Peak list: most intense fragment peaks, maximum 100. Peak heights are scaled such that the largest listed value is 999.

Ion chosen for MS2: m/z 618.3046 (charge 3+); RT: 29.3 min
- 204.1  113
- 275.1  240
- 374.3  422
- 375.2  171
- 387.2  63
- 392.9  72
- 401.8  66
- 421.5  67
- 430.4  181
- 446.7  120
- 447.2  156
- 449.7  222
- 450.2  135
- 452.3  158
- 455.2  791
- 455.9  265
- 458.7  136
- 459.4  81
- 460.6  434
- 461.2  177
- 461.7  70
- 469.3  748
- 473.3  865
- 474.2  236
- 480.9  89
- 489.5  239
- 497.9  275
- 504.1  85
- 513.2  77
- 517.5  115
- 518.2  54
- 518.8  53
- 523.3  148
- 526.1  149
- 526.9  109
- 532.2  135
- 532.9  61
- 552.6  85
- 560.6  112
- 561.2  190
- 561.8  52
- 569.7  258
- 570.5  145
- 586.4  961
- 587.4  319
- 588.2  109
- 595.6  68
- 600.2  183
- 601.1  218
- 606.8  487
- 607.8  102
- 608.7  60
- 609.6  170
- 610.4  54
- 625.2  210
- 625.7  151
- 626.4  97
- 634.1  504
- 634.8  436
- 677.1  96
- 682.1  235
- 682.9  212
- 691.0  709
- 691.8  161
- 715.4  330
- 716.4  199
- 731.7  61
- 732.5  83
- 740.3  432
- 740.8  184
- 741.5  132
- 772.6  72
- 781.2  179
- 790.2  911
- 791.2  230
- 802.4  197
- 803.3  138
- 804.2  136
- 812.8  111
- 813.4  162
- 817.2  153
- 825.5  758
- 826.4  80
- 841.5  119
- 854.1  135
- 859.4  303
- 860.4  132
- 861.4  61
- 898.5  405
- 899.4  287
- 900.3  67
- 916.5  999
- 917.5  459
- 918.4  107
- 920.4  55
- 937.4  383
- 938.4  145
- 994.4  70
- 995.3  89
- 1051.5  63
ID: NNFHNYFGGSEIVVAGK (confidence 99%)
Modifications: none | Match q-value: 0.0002 | Protein's organism: Homo sapiens | Residues the ladder does not order: F3-H4, N5-Y6
Ion assignments: 204.1 y2+, 275.1 y3+, 374.3 y4+, 392.9 y8-H2O++, 401.8 y8++, 430.4 y9++, 455.2 y5-H2O+, 458.7 y10++, 469.3 b7++, 473.3 y5+, 474.2 y5+ isotope, 497.9 b8++, 513.2 b4+, 526.1 b9++, 532.2 y11++, 569.7 b10++, 586.4 y6+, 587.4 y6+ isotope, 634.1 b11++, 691.0 b12++, 715.4 y7+, 716.4 y7+ isotope, 740.3 b13++, 790.2 b14++ or b6+, 802.4 y8+, 812.8 y15++, 825.5 b15++, 854.1 b16++, 859.4 y9+, 860.4 y9+ isotope, 916.5 y10+, 917.5 y10+ isotope, 920.4 b7-NH3+, 937.4 b7+, 938.4 b7+ isotope, 994.4 b8+, 1051.5 b9+

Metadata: The biological source of the sample is Homo sapiens. Conditions of this sample: material: blood serum; extract: monomeric IgA1 fraction. Proteins were cut into peptides with trypsin. Source instrument: LTQ Orbitrap Velos. Low-resolution MS/MS; allow 0.5 m/z on fragment masses.